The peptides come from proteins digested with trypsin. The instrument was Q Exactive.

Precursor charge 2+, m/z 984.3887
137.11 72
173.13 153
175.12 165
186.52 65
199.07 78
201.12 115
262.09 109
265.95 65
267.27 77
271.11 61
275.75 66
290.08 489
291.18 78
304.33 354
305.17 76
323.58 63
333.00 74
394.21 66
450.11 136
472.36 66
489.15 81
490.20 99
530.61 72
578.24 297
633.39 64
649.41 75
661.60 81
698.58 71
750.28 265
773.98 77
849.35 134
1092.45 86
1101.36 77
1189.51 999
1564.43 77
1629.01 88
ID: SLC[Carbamidomethyl]EC[Carbamidomethyl]EPGWVGDQC[Carbamidomethyl]DR
Estimated probability: 0.99
Modifications: carbamidomethylation on C3, carbamidomethylation on C5 and carbamidomethylation on C14
Molecular formula: C78H118N24O30S3
Monoisotopic mass: 1966.7608 Da
Share of listed intensity explained: 60%
Cleavages seen: 8 of 15
Residues the ladder does not order: S1-L2, C3-E4, C5-E6, G8-W9, G11-D12, Q13-D15
Marked peaks: 173.13 = a2; 175.12 = y1; 201.12 = b2; 262.09 = internal C[Carbamidomethyl]E-CO; 290.08 = internal C[Carbamidomethyl]E; 450.11 = internal C[Carbamidomethyl]EC[Carbamidomethyl]; 490.20 = b4; 578.24 = y4; 750.28 = y6; 849.35 = y7; 1092.45 = y9; 1189.51 = y10